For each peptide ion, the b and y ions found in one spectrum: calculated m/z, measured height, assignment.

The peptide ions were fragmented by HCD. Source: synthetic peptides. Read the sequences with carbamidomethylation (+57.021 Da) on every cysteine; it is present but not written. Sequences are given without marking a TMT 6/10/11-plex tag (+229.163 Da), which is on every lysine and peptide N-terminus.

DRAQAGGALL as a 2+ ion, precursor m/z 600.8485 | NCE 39
132.102=190 (y1), 245.186=260 (y2), 345.197=140 (b1), 386.219=40 (b5^2), 414.730=160 (b6^2), 443.241=929 (b7^2), 478.759=999 (b8^2), 501.298=70 (b2), 535.301=270 (b9^2), 572.335=80 (b3),
700.394=40 (b4), 828.453=30 (b6), 856.500=60 (y9), 885.474=200 (b7), 956.511=270 (b8), 1069.595=30 (b9)

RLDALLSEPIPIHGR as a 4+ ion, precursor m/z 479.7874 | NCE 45
175.119=270 (y1), 185.103=100 (y3^2), 193.639=40 (b1^2), 232.140=180 (y2), 241.645=20 (y4^2), 290.172=50 (y5^2), 307.695=999 (b3^2), 343.213=410 (b4^2), 369.199=420 (y3), 399.755=599 (b5^2),
456.297=450 (b6^2), 482.283=170 (y4), 499.813=310 (b7^2), 564.335=230 (b8^2), 579.336=839 (y5), 581.344=40 (b14^3), 612.861=30 (b9^2), 614.382=190 (b3), 669.403=60 (b10^2), 685.419=190 (b4),
692.420=10 (y6), 789.473=20 (y7), 798.503=350 (b5), 911.588=90 (b6), 998.620=80 (b7), 1127.662=20 (b8)

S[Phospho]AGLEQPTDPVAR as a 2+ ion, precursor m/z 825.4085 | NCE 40
175.119=200 (y1), 246.156=40 (y2), 397.169=40 (b1), 442.277=999 (y4), 525.227=20 (b3), 638.311=20 (b4), 755.405=30 (y7), 767.354=10 (b5), 883.463=10 (y8), 895.412=10 (b6)

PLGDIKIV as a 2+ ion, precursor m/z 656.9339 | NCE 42
231.170=160 (y2), 327.223=60 (b1), 437.284=20 (y6^2), 440.307=230 (b2), 497.328=90 (b3), 541.852=300 (b6^2), 588.428=310 (y3), 598.394=110 (b7^2), 612.355=999 (b4), 701.512=380 (y4),
725.440=270 (b5), 816.539=60 (y5), 873.561=140 (y6), 986.645=80 (y7)

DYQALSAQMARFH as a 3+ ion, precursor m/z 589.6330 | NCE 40
156.077=310 (y1), 265.645=10 (y4^2), 303.145=110 (y2), 345.197=230 (b1), 459.246=60 (y3), 508.260=390 (b2), 530.283=190 (y4), 636.319=999 (b3), 661.324=260 (y5), 707.356=819 (b4),
732.877=20 (b11^2), 789.382=180 (y6), 820.440=110 (b5), 860.420=140 (y7), 907.472=50 (b6), 947.452=250 (y8), 978.509=20 (b7), 1060.536=30 (y9)

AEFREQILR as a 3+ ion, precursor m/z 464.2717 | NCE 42
175.119=999 (y1), 201.147=40 (y3^2), 288.203=230 (y2), 301.207=739 (b1), 401.287=190 (y3), 407.748=90 (y6^2), 430.250=789 (b2), 431.735=150 (b5^2), 481.283=330 (y7^2), 495.764=470 (b6^2),
529.346=260 (y4), 552.306=80 (b7^2), 577.318=130 (b3), 608.848=90 (b8^2), 658.388=320 (y5)

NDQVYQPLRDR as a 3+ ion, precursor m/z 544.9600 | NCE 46
175.119=539 (y1), 280.169=10 (y4^2), 290.146=100 (y2), 328.696=60 (y5^2), 344.213=180 (b1), 392.725=10 (y6^2), 459.240=899 (b2), 474.257=30 (y7^2), 523.791=10 (y8^2), 587.299=999 (b3),
587.820=40 (y9^2), 656.384=40 (y5), 686.367=280 (b4), 849.430=40 (b5), 947.506=10 (y7), 977.489=10 (b6)

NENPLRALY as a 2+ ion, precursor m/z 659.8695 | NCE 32
182.081=70 (y1), 295.165=60 (y2), 344.213=150 (b1), 473.256=340 (b2), 477.272=619 (b6^2), 512.790=250 (b7^2), 522.303=80 (y4), 569.333=519 (b8^2), 587.299=999 (b3), 635.388=20 (y5),
684.351=60 (b4), 732.440=310 (y6), 797.435=200 (b5), 846.483=370 (y7), 953.537=20 (b6), 975.526=160 (y8), 1137.658=10 (b8)

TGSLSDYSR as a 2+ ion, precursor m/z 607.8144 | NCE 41
175.119=849 (y1), 262.151=110 (y2), 331.218=110 (b1), 388.239=90 (b2), 425.214=999 (y3), 475.271=360 (b3), 540.241=40 (y4), 588.355=190 (b4), 627.273=70 (y5), 675.387=130 (b5),
740.357=40 (y6), 790.414=989 (b6), 827.389=30 (y7), 884.411=140 (y8), 953.478=60 (b7)

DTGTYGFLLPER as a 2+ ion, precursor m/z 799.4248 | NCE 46
175.119=999 (y1), 304.162=40 (y2), 345.197=539 (b1), 401.214=380 (y3), 446.245=170 (b2), 503.266=210 (b3), 514.298=120 (y4), 604.314=509 (b4), 627.382=40 (y5), 767.377=290 (b5),
774.451=30 (y6), 824.399=979 (b6), 831.472=60 (y7), 971.467=260 (b7), 994.536=50 (y8), 1084.551=30 (b8), 1152.605=40 (y10), 1253.652=90 (y11)

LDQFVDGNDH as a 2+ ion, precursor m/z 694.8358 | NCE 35
156.077=999 (y1), 271.104=290 (y2), 343.254=200 (b1), 442.168=280 (y4), 458.281=500 (b2), 557.195=130 (y5), 586.340=360 (b3), 656.263=80 (y6), 733.408=519 (b4), 832.477=210 (b5),
947.504=470 (b6), 1004.525=110 (b7), 1118.568=100 (b8), 1233.595=280 (b9)

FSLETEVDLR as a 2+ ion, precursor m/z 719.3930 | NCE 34
175.119=100 (y1), 288.203=999 (y2), 377.239=60 (b1), 464.271=50 (b2), 502.298=30 (y4), 577.355=40 (b3), 706.397=90 (b4), 732.389=30 (y6), 807.445=40 (b5), 861.431=10 (y7),
936.488=60 (b6), 974.515=20 (y8), 1035.556=30 (b7), 1061.547=40 (y9), 1150.583=310 (b8), 1263.667=10 (b9)

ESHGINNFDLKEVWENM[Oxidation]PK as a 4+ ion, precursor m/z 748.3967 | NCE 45
237.168=70 (y2^2), 292.156=639 (b3^2), 320.666=739 (b4^2), 359.213=230 (b1), 376.276=420 (y1), 377.208=80 (b5^2), 434.230=240 (b6^2), 446.245=400 (b2), 473.328=999 (y2), 491.251=110 (b7^2),
564.785=30 (b8^2), 571.982=20 (b11^3), 583.304=290 (b3), 614.997=10 (b12^3), 620.364=30 (y3), 622.299=90 (b9^2), 639.323=30 (y8^2), 640.325=500 (b4), 734.407=30 (y4), 753.409=110 (b5),
857.470=50 (b11^2), 867.452=50 (b6), 921.991=50 (b12^2), 971.525=20 (b13^2), 981.495=40 (b7), 1062.564=10 (y13^2), 1243.590=70 (b9), 1356.675=20 (b10)

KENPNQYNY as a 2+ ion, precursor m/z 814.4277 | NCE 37
182.081=30 (y1), 296.124=60 (y2), 459.187=10 (y3), 464.287=160 (b4^2), 521.308=789 (b5^2), 585.338=999 (b6^2), 587.428=180 (b1), 666.869=220 (b7^2), 716.471=170 (b2), 723.891=220 (b8^2),
798.342=30 (y6), 830.514=450 (b3), 927.566=30 (b4), 1041.609=240 (b5), 1169.668=110 (b6), 1332.731=20 (b7)